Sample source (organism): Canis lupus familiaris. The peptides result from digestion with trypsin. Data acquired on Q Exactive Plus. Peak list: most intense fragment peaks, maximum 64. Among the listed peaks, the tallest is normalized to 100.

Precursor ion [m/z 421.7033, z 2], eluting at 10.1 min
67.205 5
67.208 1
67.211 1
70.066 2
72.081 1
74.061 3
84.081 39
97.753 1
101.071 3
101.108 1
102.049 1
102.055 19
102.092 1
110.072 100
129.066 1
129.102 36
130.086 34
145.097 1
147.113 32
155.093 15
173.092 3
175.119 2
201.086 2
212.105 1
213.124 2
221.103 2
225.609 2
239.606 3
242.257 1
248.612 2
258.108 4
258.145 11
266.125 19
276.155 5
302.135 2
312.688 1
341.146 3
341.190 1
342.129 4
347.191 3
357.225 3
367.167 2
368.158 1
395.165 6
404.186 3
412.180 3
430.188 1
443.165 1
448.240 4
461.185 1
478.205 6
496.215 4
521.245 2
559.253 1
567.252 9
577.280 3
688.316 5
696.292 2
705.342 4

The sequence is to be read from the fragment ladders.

In neutral form, the 2+ precursor at m/z 421.7033 has a mass of 841.392 Da.

Reading the y ions from the C-terminus, with water plus a proton (19.018) as the start:
y1 147.113: +128.095 = K
y2 276.155: +129.042 = E
y3 347.191: +71.036 = A
y4 448.240: +101.049 = T
y5 577.280: +129.040 = E
y6 705.342: +128.062 = Q
Mass difference, last y ion to MH+: 137.06 = H

Starting from a proton (1.007), the b series reads from the N-terminus:
b2 266.125: +265.118 = a gap (could be H + Q, in either order)
b3 395.165: +129.040 = E
b4 496.215: +101.050 = T
b5 567.252: +71.037 = A
b6 696.292: +129.040 = E
MH+ minus water minus the last b ion: 128.10 = K

The matched peptide reads HQETAEK and has a calculated mass of 841.393 Da.

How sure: 0.99
Labelled peaks: 110.072 = immonium H | 84.081 = immonium K-NH3 | 129.102 = y1-H2O+ | 130.086 = y1-NH3+ | 147.113 = y1+ | 102.055 = immonium E | 266.125 = b2+ | 258.145 = y2-H2O+ | 567.252 = b5+ | 478.205 = b4-H2O+ | 395.165 = b3+ | 276.155 = y2+ | 688.316 = y6-NH3+ | 496.215 = b4+ | 705.342 = y6+ | 448.240 = y4+ | 258.108 = internal QE | 347.191 = y3+ | 173.092 = internal TA | 577.280 = y5+ | 74.061 = immonium T | 239.606 = b4-H2O++ | 101.071 = immonium Q | 696.292 = b6+ | 201.086 = internal AE | 302.135 = internal ETA | 248.612 = b4++ | 367.167 = a3+ | 101.108 = immonium K | 145.097 = internal TA-CO